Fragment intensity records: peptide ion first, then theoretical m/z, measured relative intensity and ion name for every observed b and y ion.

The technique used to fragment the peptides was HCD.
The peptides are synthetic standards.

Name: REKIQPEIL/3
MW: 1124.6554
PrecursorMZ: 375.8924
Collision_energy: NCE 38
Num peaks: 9
132.102 999 y1
264.169 51 b4++
286.151 313 b2
376.724 193 b6++
414.246 215 b3
441.246 78 b7++
527.330 234 b4
655.389 677 b5
881.484 134 b7

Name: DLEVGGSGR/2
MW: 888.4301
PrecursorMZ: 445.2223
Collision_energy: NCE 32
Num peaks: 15
175.119 35 y1
188.601 3 y4++
217.111 18 y5++
229.118 531 b2
232.140 26 y2
266.646 7 y6++
319.172 39 y3
331.167 6 y7++
358.161 249 b3
376.194 113 y4
433.215 999 y5
457.229 6 b4
532.284 711 y6
658.304 2 b7
661.326 513 y7

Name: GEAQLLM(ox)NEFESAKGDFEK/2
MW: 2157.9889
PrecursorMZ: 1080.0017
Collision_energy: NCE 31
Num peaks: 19
147.113 276 y1
187.071 856 b2
258.108 785 b3
276.155 231 y2
386.167 777 b4
423.224 581 y3
499.251 696 b5
538.251 100 y4
595.272 999 y5
612.335 360 b6
723.367 571 y6
759.371 111 b7
794.404 285 y7
830.880 117 y14++
881.436 687 y8
887.422 135 y15++
1010.479 376 y9
1157.547 555 y10
1547.668 287 y13

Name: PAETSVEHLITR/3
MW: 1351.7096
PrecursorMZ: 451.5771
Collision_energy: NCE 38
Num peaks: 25
169.097 431 b2
175.119 452 y1
276.167 286 y2
298.140 249 b3
320.200 411 y5++
384.722 89 y6++
389.251 756 y3
399.187 140 b4
426.198 73 b8++
434.256 106 y7++
477.772 173 y8++
486.219 55 b5
502.335 999 y4
528.296 196 y9++
539.282 21 b10++
585.288 19 b6
592.817 29 y10++
628.336 45 y11++
639.394 836 y5
714.330 40 b7
768.436 704 y6
867.505 235 y7
954.537 356 y8
1055.584 210 y9
1184.627 10 y10

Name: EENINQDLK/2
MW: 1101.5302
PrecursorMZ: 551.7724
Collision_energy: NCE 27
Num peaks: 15
147.113 140 y1
259.092 131 b2
260.197 165 y2
365.708 17 y6++
373.135 94 b3
375.224 122 y3
422.730 57 y7++
487.251 15 y8++
503.282 161 y4
617.325 999 y5
728.321 3 b6
730.409 172 y6
843.348 7 b7
844.452 302 y7
973.495 15 y8

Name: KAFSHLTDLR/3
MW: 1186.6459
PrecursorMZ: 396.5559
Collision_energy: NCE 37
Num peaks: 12
175.119 425 y1
200.139 35 b2
286.153 20 b5++
288.203 999 y2
377.714 31 y6++
403.230 36 y3
421.230 21 y7++
504.278 180 y4
571.299 22 b5
617.362 205 y5
754.421 46 y6
841.453 56 y7

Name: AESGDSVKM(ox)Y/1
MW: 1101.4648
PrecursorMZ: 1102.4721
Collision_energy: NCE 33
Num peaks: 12
201.087 118 b2
288.119 77 b3
329.117 555 y2
457.212 999 y3
460.167 218 b5
547.199 332 b6
556.280 129 y4
643.312 150 y5
646.268 282 b7
774.363 84 b8
902.392 150 y8
921.398 264 b9

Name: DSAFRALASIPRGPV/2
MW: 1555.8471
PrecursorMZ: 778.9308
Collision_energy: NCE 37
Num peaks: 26
118.086 5 y1
203.066 47 b2
215.139 183 y2
272.160 118 y3
274.103 101 b3
421.172 30 b4
428.262 15 y4
460.235 10 b9++
525.314 221 y5
568.849 37 y11++
577.273 90 b5
638.398 70 y6
642.383 35 y12++
643.354 238 b12++
648.310 22 b6
677.901 33 y13++
720.391 37 b14++
721.417 999 y14++
725.430 157 y7
761.394 37 b7
796.468 236 y8
832.431 35 b8
909.552 157 y9
919.463 133 b9
980.589 276 y10
1032.547 205 b10

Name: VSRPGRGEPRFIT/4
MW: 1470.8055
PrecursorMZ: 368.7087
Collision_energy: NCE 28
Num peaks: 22
120.066 53 y1
172.108 1 b3++
187.108 2 b2
317.190 1 y5++
327.196 2 b6++
343.209 3 b3
355.706 1 b7++
364.872 155 b10+++
377.209 3 y10+++
380.218 2 y3
413.895 119 b11+++
420.228 37 b8++
429.242 20 y11+++
451.590 91 b12+++
458.253 999 y12+++
468.754 2 b9++
516.783 3 y9++
546.805 4 b10++
565.309 42 y10++
620.339 4 b11++
633.372 14 y5
819.436 2 y7

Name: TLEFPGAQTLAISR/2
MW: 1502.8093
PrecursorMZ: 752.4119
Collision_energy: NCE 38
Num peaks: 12
175.119 554 y1
215.139 666 b2
262.151 66 y2
344.182 291 b3
446.272 111 y4
507.291 229 y10++
660.404 130 y6
788.462 105 y7
859.500 84 y8
916.521 342 y9
1013.574 999 y10
1160.642 116 y11

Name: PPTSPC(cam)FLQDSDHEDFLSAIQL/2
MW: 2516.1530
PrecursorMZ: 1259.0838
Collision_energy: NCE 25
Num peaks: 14
260.160 51 y2
383.193 62 b4
531.314 46 y5
644.398 39 y6
863.854 69 b15++
937.388 196 b16++
993.931 453 b17++
1028.487 158 b9
1037.447 280 b18++
1072.965 562 b19++
1129.507 999 b20++
1143.514 173 b10
1193.536 582 b21++
1374.654 112 y12